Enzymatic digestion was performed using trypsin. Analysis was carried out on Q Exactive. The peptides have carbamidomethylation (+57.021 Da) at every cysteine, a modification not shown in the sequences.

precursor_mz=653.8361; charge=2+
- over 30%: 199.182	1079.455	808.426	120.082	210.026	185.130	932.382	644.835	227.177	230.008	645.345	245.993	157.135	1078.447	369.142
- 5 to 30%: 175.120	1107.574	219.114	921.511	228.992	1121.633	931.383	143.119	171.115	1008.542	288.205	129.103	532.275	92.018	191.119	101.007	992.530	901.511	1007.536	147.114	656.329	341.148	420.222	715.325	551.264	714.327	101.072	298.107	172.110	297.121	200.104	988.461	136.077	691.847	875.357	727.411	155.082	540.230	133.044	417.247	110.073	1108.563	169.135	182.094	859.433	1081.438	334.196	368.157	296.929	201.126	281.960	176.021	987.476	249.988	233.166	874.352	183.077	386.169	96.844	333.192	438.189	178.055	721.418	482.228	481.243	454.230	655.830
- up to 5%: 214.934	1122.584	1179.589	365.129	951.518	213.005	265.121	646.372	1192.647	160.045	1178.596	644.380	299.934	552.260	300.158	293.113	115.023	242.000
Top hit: QADAIYLDEIR
Certainty: almost certain
Elemental formula: C57H91N15O20
Calculated monoisotopic mass: 1305.6565 Da
Precursor error: +0.9 ppm
Share of listed intensity explained: 25%
Bonds covered: 9 of 10
Observed mass: 1305.658 Da
Peak assignments: 101.07 -> a1; 136.08 -> immonium Y; 172.11 -> a2; 175.12 -> y1; 182.09 -> b2-H2O; 183.08 -> b2-NH3; 200.10 -> b2; 288.21 -> y2; 297.12 -> b3-H2O; 298.11 -> b3-NH3; 300.16 -> int. DAI; 368.16 -> b4-H2O; 369.14 -> b4-NH3; 386.17 -> b4; 417.25 -> y3; 481.24 -> b5-H2O; 482.23 -> b5-NH3; 532.28 -> y4; 644.84 -> p-H2O(2+); 808.43 -> y6; 921.51 -> y7; 992.53 -> y8; 1107.57 -> y9; 1178.60 -> y10; 1179.59 -> y10+i